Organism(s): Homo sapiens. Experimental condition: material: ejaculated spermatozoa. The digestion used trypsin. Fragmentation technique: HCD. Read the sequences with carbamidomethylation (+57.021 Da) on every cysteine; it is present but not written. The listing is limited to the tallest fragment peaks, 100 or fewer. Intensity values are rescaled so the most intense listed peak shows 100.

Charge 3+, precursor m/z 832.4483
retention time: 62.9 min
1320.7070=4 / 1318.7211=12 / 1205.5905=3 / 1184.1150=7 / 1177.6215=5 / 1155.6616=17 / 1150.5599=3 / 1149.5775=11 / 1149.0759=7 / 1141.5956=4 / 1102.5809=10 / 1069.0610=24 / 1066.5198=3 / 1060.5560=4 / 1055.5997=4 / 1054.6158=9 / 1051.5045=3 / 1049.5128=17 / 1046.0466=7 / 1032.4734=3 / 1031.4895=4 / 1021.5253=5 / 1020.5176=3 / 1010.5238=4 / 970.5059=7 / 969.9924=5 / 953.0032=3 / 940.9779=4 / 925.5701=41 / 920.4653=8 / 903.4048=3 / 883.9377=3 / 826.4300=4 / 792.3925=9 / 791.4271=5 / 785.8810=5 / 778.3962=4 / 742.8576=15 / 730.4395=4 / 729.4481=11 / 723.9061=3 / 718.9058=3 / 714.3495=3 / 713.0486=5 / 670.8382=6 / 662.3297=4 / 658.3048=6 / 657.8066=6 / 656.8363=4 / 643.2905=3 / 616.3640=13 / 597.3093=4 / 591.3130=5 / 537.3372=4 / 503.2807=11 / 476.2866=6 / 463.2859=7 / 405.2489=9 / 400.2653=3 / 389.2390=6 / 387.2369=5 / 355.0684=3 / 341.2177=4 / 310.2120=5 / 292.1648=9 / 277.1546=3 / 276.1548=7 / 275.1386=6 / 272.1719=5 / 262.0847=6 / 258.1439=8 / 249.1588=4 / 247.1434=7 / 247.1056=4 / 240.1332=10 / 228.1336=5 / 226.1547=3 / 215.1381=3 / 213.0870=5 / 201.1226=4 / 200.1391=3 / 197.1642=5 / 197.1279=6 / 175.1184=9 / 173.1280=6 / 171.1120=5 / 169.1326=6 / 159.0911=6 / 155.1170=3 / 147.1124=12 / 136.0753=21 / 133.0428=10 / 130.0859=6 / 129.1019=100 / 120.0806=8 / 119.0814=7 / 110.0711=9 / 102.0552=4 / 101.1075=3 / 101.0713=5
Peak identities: 147.11 -> y1 +K | 276.15 -> y2 +E | 389.24 -> y3 +L | 503.28 -> y4 +N | 616.36 -> y5 +L | 729.45 -> y6 +I | 925.57 -> y8 +PV | 463.29 -> y8 2+ | 1054.62 -> y9 +E | 1155.66 -> y10 +T | 1318.72 -> y11 +Y | 723.91 -> y12 2+ +K | 953.00 -> y16 2+ | 1010.52 -> y17 2+ +D | 1046.05 -> y18 2+ +A | 1102.58 -> y19 2+ +I | 1184.12 -> y20 2+ +Y | 292.16 -> b2 +KY | 405.25 -> b3 +I | 476.29 -> b4 +A | 591.31 -> b5 +D | 791.43 -> b7 +SL | 920.47 -> b8 +E | 1049.51 -> b9 +E | 670.84 -> b11 2+ +KY | 785.88 -> b13 2+ +TE | 883.94 -> b15 2+ +PV | 129.10 -> y1-H2O | 130.09 -> y1-NH3 | 258.14 -> y2-H2O | 275.14 -> b2-NH3 | 387.24 -> b3-H2O | 662.33 -> b11-NH3 2+ | 101.11 -> a1 | 169.13 -> int PV-CO | 173.13 -> int SL-CO | 197.13 -> int PV | 200.14 -> int LN-CO | 201.12 -> int SL | 228.13 -> int LN | 249.16 -> int YI-CO | 277.15 -> int YI | 310.21 -> int PVI | 341.22 -> int ILN | 537.34 -> int PVILN | 102.06 -> imm. E | 136.08 -> imm. Y
Suggested sequence: KYIADSLEEKYTEPVILNLEK
Posterior probability: 99%
Modified residues: none | Elemental formula: C114H183N25O37 | Mass error: +1.0 ppm | Matched intensity: 61% | Bonds covered: 18 of 20 | Protein's organism: Homo sapiens | Order not fixed by the main ion series: S6-L7, P14-V15